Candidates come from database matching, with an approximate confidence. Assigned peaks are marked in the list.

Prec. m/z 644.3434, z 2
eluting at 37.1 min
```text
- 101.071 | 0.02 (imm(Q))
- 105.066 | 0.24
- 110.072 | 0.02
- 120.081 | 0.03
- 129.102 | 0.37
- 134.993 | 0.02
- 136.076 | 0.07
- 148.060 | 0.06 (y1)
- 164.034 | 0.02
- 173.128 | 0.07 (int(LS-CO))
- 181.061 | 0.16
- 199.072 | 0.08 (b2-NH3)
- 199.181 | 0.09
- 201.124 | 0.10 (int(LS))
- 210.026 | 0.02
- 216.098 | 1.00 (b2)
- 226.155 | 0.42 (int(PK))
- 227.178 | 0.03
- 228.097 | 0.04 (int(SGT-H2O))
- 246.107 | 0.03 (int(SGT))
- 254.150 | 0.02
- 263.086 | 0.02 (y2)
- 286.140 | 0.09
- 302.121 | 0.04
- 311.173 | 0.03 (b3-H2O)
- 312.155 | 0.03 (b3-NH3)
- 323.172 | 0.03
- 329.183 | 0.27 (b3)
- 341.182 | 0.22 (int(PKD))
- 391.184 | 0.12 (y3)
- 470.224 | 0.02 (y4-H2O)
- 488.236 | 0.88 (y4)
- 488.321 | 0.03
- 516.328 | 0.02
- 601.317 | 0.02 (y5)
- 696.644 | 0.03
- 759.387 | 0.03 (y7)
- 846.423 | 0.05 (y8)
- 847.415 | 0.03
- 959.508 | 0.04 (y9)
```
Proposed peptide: SQLLSGTLPKDE 99%
Modifications: none; Calculated monoisotopic mass: 1286.6718 Da; Backbone bonds with an ion: 9 of 11; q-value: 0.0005; Precursor neutral mass: 1286.672 Da

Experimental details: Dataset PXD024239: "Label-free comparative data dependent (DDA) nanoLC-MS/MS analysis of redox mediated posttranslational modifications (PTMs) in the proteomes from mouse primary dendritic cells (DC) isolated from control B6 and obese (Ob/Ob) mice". The sample comes from Mus musculus. The digest was prepared with trypsin. Instrument: Q Exactive HF.